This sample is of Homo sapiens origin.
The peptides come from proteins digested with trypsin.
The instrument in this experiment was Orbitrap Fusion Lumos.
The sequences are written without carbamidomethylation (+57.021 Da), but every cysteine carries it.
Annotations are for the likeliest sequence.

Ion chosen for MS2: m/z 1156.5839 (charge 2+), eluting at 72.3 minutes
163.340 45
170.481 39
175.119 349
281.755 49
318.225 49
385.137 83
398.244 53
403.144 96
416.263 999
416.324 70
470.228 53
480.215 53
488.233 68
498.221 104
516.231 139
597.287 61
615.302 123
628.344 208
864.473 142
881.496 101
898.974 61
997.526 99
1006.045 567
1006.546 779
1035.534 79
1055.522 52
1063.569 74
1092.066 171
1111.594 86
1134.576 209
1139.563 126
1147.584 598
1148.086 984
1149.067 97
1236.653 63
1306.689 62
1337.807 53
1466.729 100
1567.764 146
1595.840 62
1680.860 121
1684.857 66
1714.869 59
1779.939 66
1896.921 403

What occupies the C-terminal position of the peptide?
R = arginine.

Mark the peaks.
y(1) at 175.119, b(4)-H2O at 385.137, b(4) at 403.144, y(3) at 416.263, a(5) at 488.233, b(5)-H2O at 498.221, b(5) at 516.231, b(6)-H2O at 597.287, b(6) at 615.302, y(5) at 628.344, y(7)-NH3 at 864.473, y(7) at 881.496, y(16)++ at 898.974, y(18)-NH3++ at 997.526, y(18)++ at 1006.045, y(18)++ isotope at 1006.546, y(9)-NH3 at 1035.534, y(19)++ at 1063.569, y(20)++ at 1092.066, parent-H2O++ at 1147.584, parent-NH3++ at 1148.086, y(12)-NH3 at 1306.689, y(13)-NH3 at 1466.729, y(14)-NH3 at 1567.764, y(15)-NH3 at 1680.860, b(16) at 1684.857, y(16)-NH3 at 1779.939, b(18) at 1896.921

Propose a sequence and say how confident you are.
EGDTLVLTCAVTGNPRPN[Deamidated]QIR
Reliability: 99%
Lower-ranked matches: none